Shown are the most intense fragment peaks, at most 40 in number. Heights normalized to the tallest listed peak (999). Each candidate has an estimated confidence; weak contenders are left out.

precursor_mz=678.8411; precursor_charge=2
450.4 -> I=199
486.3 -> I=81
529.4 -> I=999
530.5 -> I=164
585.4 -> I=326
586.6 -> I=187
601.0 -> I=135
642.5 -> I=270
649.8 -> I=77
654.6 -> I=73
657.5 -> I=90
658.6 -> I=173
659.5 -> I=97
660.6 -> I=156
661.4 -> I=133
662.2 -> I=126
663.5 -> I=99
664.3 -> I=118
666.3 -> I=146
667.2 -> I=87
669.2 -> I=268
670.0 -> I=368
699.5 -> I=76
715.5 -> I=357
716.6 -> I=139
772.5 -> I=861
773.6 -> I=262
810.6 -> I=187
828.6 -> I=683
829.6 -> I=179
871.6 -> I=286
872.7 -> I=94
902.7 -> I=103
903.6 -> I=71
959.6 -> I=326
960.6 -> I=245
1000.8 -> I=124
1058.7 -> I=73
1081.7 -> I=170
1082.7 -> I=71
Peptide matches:
* GVAEEVGGEPGVTR (99%)
Mods: none
Chemical formula: C56H93N17O22
Monoisotopic mass: 1355.6681 Da
Intensity explained: 69%
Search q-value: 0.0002
Observed mass: 1355.668 Da
Ions assigned: 529.4 y5, 658.6 y6 +E, 715.5 y7 +G, 772.5 y8 +G, 871.6 y9 +V, 601.0 y12++ +AEE, 486.3 b5, 585.4 b6 +V, 642.5 b7 +G, 699.5 b8 +G, 828.6 b9 +E, 1081.7 b12 +PGV, 810.6 b9-H2O, 670.0 prec-H2O++, 530.5 y5 isotope, 659.5 y6 isotope, 716.6 y7 isotope, 773.6 y8 isotope, 829.6 b9 isotope, 872.7 y9 isotope, 1082.7 b12 isotope

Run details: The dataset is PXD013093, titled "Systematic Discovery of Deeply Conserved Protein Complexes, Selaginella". Species sampled: Selaginella moellendorffii. Enzyme: trypsin. Mass spectrometer used: Orbitrap Fusion Lumos. The fragment scans are low resolution (about ±0.5 m/z).